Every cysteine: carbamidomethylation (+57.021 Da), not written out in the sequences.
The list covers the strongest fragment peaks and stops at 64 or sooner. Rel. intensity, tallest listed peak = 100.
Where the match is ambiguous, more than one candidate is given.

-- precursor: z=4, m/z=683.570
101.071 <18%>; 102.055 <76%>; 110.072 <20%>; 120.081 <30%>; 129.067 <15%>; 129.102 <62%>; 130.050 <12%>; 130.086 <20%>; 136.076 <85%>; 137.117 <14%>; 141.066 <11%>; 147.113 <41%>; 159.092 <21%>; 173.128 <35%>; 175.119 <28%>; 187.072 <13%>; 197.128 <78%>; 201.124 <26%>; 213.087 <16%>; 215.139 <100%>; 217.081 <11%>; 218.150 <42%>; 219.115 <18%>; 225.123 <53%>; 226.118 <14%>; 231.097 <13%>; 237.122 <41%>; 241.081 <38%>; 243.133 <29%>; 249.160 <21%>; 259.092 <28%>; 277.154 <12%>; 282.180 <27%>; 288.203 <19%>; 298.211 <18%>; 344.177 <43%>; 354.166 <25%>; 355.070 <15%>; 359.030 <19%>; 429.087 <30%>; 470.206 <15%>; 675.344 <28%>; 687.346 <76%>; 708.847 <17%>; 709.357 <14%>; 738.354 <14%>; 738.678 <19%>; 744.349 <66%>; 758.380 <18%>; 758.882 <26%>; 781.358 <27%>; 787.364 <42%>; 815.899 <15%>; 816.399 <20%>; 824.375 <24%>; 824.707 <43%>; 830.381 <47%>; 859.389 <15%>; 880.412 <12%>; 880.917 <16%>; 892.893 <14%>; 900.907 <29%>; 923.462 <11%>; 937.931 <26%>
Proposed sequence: ELEEGGNKDEDVSRPYPEPGWEAK
Assignment confidence: 99%
Other contenders: none close
Molecular formula: C118H175N31O44
Theoretical neutral mass: 2730.2409 Da
Protein: WAP four-disulfide core domain protein 12 (WFDC12, Q8WWY7)
Observed mass: 2730.251 Da
Order not shown by the fragments: E1-L2, G5-K8, S13-P17, P19-E22
Marked peaks:
147.113  y(1)
218.150  y(2)
687.346  y(6)
344.177  y(6)++
816.399  y(7)
708.847  y(12)++
758.380  y(13)++
815.899  y(14)++
880.412  y(15)++
937.931  y(16)++
744.349  y(20)+++
787.364  y(21)+++
830.381  y(22)+++
243.133  b(2)
129.102  y(1)-H2O
130.086  y(1)-NH3
201.124  y(2)-NH3
225.123  b(2)-H2O
354.166  b(3)-H2O
900.907  b(16)-H2O++
102.055  a(1)
215.139  a(2)
187.072  int(EG)
231.097  int(EE-CO)
241.081  int(EE-H2O)
259.092  int(EE)
470.206  int(EPGW)
136.076  imm. Y
159.092  imm. W
758.882  y(13)++ isotope
880.917  y(15)++ isotope

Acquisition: Source organism: Homo sapiens. Sample conditions: material: prostate tissue, FFPE radical prostatectomy; method: Super-SILAC spike-in standard, Q Exactive; extract: whole cell protein extract, FASP digest, SAX fractionation. Protease: trypsin. Which fragmentation method? HCD.